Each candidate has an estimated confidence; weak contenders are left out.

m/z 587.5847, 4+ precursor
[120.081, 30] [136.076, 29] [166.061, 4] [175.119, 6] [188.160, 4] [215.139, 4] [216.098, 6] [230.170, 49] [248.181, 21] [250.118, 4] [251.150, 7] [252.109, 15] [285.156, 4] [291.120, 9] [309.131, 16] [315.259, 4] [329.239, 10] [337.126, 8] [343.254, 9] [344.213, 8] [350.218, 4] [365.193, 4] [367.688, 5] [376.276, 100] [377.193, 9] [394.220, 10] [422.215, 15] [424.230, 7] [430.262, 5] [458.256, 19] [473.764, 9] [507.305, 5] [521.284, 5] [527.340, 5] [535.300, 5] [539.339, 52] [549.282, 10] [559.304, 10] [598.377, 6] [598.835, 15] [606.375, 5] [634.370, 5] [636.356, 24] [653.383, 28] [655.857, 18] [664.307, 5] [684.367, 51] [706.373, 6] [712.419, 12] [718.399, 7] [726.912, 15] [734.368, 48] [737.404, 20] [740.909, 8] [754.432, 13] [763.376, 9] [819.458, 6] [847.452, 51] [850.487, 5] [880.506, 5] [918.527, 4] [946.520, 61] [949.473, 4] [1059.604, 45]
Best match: (+229.16)-NNEFIVIHNGIITNYK(+229.16)
Est. probability: 0.99
Calculated monoisotopic mass: 2346.3102 Da; Bonds covered: 14 of 15; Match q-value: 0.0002; Source protein: Glutamine--fructose-6-phosphate aminotransferase [isomerizing] 1 (GFPT1, Q06210); Organism: Homo sapiens
Matched peaks:
y1 376.276
y2 539.339
y3 653.383
y4 754.432
b1 344.213
b2 458.256
b4 734.368
b5 847.452
b6 946.520
b7 1059.604
b8^2 598.835
b9^2 655.857
b10^2 684.367
b11^2 740.909
y3-NH3 636.356
y4-NH3 737.404
y5-NH3 850.487
a2 430.262
a3 559.304
a4 706.373
a5 819.458
a6 918.527
internal-IT 215.139
internal-TN 216.098
internal-IH 251.150
internal-HN 252.109
internal-NGI 285.156
internal-HNG 309.131
internal-VIH 350.218
internal-IHN 365.193
internal-IHNG 422.215
Imm-F 120.081
Imm-Y 136.076
whole tag 230.170

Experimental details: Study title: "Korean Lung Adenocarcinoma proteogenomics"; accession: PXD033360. The sample comes from Homo sapiens. The digesting enzyme was trypsin. These are HCD spectra acquired on Q Exactive.